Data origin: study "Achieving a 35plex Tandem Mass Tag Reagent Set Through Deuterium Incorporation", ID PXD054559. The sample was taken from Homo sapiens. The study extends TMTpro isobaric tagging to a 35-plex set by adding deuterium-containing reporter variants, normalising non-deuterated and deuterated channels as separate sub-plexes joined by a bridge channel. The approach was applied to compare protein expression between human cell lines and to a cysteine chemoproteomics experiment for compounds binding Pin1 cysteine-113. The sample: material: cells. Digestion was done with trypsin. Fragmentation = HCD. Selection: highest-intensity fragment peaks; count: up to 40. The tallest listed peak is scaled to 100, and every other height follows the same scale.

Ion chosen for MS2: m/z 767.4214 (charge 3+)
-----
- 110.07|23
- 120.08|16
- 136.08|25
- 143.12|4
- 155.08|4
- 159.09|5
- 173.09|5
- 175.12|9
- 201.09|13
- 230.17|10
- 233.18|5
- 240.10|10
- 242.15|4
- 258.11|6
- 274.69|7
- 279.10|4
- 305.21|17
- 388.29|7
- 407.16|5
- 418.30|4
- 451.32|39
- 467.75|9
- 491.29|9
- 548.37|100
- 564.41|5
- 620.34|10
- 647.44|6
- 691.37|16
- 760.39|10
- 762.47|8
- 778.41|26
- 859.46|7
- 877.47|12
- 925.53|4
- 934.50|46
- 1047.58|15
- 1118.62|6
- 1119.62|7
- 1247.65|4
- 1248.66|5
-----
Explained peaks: y1 = 451.32, y2 = 548.37, y2++ = 274.69, y3 = 647.44, y4 = 762.47, y5 = 925.53, b1 = 491.29, b2 = 620.34, b3 = 691.37, b4 = 778.41, b5 = 877.47, b6 = 934.50, b7 = 1047.58, b8 = 1118.62, b9 = 1247.65, b4-H2O = 760.39, b5-H2O = 859.46, internal-EA-CO = 173.09, internal-EA = 201.09, internal-EQ-H2O = 240.10, internal-GLA = 242.15, internal-EQ = 258.11, internal-YD = 279.10, internal-QYD = 407.16, immonium Y = 136.08, immonium W = 159.09, tag ion = 305.21, b8 13C = 1119.62, b9 13C = 1248.66
Candidate: [+304.2071]-WEASVGLAEQYDVPK[+304.2071]
Posterior probability: 0.99
Alternative assignments: none found
Modifications: a TMTpro tag on the N-terminus and a TMTpro tag on K15
Monoisotopic mass: 2299.2345 Da
Intensity explained: 82%
Cleavages seen: 14 of 14
From protein: Histone-lysine N-methyltransferase, H3 lysine-36 specific (NSD1, Q96L73)
Residues: 421-435
Organism: Homo sapiens
Order not shown by the fragments: none